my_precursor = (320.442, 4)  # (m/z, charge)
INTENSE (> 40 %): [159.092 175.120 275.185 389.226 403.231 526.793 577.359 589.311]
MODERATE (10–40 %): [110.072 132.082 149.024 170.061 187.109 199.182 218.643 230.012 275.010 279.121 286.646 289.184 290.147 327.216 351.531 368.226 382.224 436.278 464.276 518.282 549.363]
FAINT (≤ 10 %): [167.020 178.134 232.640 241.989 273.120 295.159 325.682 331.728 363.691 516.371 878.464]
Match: IIGRLHWIDR
Confidence in the match: 0.99
Modified residues: none
Formula: C59H95N19O13
Matched intensity: 62%
Residues whose order the peaks leave open: G3-L5
Matched peaks:
389.226	y9+++
526.793	y8++
403.231	y3
589.311	y4
159.092	immonium W
175.120	y1
351.531	y8+++
286.646	y4-NH3++
290.147	y2
464.276	int. GRLH
199.182	a2
327.216	int. IGR
110.072	immonium H
518.282	y8-NH3++
295.159	y4++
363.691	y5++
273.120	y2-NH3

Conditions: Derived from Homo sapiens. Digest: trypsin. Fragmentation type: HCD.